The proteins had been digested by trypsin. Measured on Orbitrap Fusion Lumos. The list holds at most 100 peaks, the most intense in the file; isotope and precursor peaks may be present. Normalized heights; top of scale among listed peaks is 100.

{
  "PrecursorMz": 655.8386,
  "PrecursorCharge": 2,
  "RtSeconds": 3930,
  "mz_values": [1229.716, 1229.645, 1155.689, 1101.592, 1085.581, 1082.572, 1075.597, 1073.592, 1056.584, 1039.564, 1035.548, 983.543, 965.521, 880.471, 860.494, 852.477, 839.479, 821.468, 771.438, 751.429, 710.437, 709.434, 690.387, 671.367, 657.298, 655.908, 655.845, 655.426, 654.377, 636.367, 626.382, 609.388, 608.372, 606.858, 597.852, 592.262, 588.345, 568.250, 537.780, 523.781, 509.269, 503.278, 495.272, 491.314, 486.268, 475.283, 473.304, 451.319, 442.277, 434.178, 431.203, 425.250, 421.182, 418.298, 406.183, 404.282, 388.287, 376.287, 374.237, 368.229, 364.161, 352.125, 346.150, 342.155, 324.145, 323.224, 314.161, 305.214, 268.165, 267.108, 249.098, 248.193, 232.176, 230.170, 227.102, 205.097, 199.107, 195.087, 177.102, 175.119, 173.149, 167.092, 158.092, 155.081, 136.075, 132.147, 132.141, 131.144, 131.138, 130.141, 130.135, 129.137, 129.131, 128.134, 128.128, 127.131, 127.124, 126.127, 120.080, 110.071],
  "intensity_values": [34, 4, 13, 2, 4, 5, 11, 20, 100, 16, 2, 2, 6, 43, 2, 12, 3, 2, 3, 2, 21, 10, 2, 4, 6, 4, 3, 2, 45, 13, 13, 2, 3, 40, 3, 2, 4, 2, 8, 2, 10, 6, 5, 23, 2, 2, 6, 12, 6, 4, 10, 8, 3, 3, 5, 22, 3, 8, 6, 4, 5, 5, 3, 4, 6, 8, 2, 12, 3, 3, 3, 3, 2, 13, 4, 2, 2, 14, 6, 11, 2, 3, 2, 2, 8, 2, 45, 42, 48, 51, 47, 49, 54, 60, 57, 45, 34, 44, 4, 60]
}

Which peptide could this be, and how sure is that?
(+304.21)-VSYPEHGFA (prob. 98%)

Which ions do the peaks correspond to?
110.07 → immonium H
120.08 → immonium F
126.13 → reporter ion
127.12 → reporter ion
127.13 → reporter ion
128.13 → reporter ion
128.13 → reporter ion
129.13 → reporter ion
129.14 → reporter ion
130.14 → reporter ion
130.14 → reporter ion
131.14 → reporter ion
131.14 → reporter ion
132.14 → reporter ion
132.15 → reporter ion
136.08 → immonium Y
305.21 → cleaved tag
342.16 → internal-HGF
346.15 → internal-PEH-H2O
364.16 → internal-PEH
376.29 → a1
404.28 → b1
421.18 → internal-PEHG
431.20 → y4
473.30 → b2-H2O
491.31 → b2
509.27 → b6^2
537.78 → b7^2
568.25 → internal-PEHGF
626.38 → a3
636.37 → b3-H2O
751.43 → b4
852.48 → a5
880.47 → b5

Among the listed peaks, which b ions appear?
b1, b2, b4, b5, b6 and b7.

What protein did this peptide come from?
Type 2 phosphatidylinositol 4,5-bisphosphate 4-phosphatase (Pip4p2, Q9CZX7), residues 249 to 257.